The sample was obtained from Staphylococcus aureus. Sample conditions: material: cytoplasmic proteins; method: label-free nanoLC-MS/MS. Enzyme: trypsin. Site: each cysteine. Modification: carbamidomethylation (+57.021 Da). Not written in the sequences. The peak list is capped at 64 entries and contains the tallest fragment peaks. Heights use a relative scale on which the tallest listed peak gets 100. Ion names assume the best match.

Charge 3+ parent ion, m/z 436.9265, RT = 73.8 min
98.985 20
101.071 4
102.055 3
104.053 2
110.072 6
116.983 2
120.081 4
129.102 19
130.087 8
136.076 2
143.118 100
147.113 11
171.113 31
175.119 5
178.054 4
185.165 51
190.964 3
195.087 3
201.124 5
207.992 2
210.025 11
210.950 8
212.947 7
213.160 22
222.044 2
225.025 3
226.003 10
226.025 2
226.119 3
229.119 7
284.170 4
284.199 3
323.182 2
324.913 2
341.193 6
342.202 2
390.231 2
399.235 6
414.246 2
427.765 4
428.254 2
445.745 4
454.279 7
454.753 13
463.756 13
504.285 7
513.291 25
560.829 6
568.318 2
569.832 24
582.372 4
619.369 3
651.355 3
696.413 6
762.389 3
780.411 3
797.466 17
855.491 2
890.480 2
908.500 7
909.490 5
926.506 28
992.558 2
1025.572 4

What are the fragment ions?
102.055 -> imm(E), 110.072 -> imm(H), 129.102 -> y(1)-H2O, 130.087 -> y(1)-NH3, 143.118 -> a(2), 147.113 -> y(1), 171.113 -> b(2), 185.165 -> internal-VL-CO, 195.087 -> internal-GH, 201.124 -> internal-VE-CO, 213.160 -> internal-VL, 229.119 -> internal-VE, 284.170 -> y(2), 284.199 -> b(3), 323.182 -> y(3)-H2O, 341.193 -> y(3), 342.202 -> internal-LVE, 390.231 -> y(7)-H2O^2, 399.235 -> y(7)^2, 428.254 -> b(8)^2, 454.279 -> y(4), 454.753 -> y(8)-H2O^2, 463.756 -> y(8)^2, 504.285 -> y(9)-H2O^2, 513.291 -> y(9)^2, 560.829 -> y(10)-H2O^2, 569.832 -> y(10)^2, 582.372 -> y(5), 619.369 -> y(11)^2, 696.413 -> y(6), 797.466 -> y(7), 855.491 -> b(8), 908.500 -> y(8)-H2O, 909.490 -> y(8)-NH3, 926.506 -> y(8), 1025.572 -> y(9)

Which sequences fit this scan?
{"AVLVETNKLGHK": "99%"}

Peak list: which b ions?
b2, b3 and b8.

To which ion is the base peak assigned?
m/z 143.118, ion a(2), the first 2 residues (AV), charge 1+, minus CO.

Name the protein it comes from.
Glutamine--fructose-6-phosphate aminotransferase [isomerizing] (glmS, P64227), residues 356 to 367.